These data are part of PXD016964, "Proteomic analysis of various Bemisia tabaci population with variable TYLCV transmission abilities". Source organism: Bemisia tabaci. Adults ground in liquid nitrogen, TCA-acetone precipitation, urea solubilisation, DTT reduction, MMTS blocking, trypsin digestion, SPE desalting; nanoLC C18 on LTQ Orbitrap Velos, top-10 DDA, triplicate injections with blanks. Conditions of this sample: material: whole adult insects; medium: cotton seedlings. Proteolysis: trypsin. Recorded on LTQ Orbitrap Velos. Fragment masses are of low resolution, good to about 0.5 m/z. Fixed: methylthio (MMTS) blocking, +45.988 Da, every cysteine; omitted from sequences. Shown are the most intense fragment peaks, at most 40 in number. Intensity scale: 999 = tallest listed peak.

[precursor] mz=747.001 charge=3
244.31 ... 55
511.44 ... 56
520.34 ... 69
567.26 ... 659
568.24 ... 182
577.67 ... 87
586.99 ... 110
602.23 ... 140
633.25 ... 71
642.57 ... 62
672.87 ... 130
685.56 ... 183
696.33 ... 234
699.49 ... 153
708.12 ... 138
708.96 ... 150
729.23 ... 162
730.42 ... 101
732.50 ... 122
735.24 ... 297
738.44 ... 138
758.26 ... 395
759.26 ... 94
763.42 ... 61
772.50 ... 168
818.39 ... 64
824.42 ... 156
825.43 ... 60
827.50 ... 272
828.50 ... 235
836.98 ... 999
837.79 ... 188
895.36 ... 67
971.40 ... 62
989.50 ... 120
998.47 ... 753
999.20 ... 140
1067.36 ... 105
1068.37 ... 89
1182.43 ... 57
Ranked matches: {"NRDDQEPTTN[Deamidated]GDAQEPPEPK": "high, 85%", "something unlisted": "very low, 15%"}
PTMs: deamidation on N10
Backbone bonds with an ion: 9 of 19
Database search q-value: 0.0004
Protein's organism: Bemisia tabaci
Neutral mass: 2237.981 Da
Peak labels:
244.31  y2
567.26  y5
696.33  y6
824.42  y7
895.36  y8
1067.36  y10
1182.43  y11
642.57  y12²⁺
758.26  b6
586.99  b10²⁺
672.87  b12²⁺
708.12  b13²⁺
772.50  b14²⁺
836.98  b15²⁺
998.47  b18²⁺
633.25  y12-H2O²⁺
732.50  y14-H2O²⁺
577.67  b10-H2O²⁺
699.49  b13-H2O²⁺
763.42  b14-H2O²⁺
989.50  b18-H2O²⁺
568.24  y5 13C
759.26  b6 13C
825.43  y7 13C
1068.37  y10 13C